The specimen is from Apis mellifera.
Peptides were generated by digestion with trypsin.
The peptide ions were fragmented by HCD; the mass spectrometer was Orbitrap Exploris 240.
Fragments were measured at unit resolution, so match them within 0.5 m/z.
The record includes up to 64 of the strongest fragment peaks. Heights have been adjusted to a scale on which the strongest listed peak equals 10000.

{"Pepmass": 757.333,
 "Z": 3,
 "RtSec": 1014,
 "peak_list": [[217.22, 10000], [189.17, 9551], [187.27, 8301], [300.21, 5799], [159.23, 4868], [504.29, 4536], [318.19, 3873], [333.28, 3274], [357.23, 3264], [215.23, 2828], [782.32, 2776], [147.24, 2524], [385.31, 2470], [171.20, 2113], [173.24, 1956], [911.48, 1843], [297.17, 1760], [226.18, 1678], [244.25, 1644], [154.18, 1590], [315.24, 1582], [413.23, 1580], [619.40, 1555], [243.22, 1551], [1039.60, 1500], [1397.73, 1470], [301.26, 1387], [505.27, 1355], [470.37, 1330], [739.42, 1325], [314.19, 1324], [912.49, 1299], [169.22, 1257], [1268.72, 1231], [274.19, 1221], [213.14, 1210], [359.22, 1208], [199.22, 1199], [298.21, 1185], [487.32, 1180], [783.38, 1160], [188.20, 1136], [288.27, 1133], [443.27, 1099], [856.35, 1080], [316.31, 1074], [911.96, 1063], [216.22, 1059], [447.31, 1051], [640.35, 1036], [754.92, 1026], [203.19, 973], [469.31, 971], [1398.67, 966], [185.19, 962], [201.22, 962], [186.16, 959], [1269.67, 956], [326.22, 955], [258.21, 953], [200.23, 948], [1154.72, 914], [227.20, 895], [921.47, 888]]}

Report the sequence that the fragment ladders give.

Precursor: m/z 757.333; charge: 3+; neutral mass: 2268.977 Da.

y series, C-terminal residue first, counted from water plus a proton (19.018):
y1 147.24: +128.22 = K/Q
y2 333.28: +186.04 = W
y3 447.31: +114.03 = N
y4 504.29: +56.98 = G
y5 619.40: +115.11 = D
y6 782.32: +162.92 = Y
y7 911.48: +129.16 = E
y8 1039.60: +128.12 = K/Q
y9 1154.72: +115.12 = D
y10 1268.72: +114.00 = N
y11 1397.73: +129.01 = E
The last y ion falls 872.25 short of MH+, which corresponds to residues left unassigned

b-ion series, N-terminus onward, starting at 1.007 (a proton):
b2 217.22: +216.21 = a gap that may be C + L/I, or D + T, or E + S (this step gives no order)
b3 318.19: +100.97 = T

From b 318.19, y 1397.73 and the neutral mass: 555.07 = residues left unassigned

Reading, N- to C-terminus: <gap 216.21>T<gap 555.07>END(K/Q)EYDGNW(K/Q) (unresolved stretches are given as masses).

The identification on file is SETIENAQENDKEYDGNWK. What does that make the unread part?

216.21 = SE (calculated 216.075)
555.07 = IENAQ (calculated 555.265)
Its calculated mass is 2268.977 Da, and the precursor gives 2268.977.

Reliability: 0.99
Fragment annotation: 147.24 (y_1) | 333.28 (y_2) | 447.31 (y_3) | 504.29 (y_4) | 619.40 (y_5) | 782.32 (y_6) | 911.48 (y_7) | 1039.60 (y_8) | 1154.72 (y_9) | 1268.72 (y_10) | 1397.73 (y_11) | 217.22 (b_2) | 318.19 (b_3) | 315.24 (y_2-H2O) | 487.32 (y_4-NH3) | 199.22 (b_2-H2O) | 300.21 (b_3-H2O) | 413.23 (b_4-H2O) | 189.17 (a_2) | 159.23 (W immonium) | 505.27 (y_4 iso1) | 783.38 (y_6 iso1) | 1269.67 (y_10 iso1) | 1398.67 (y_11 iso1)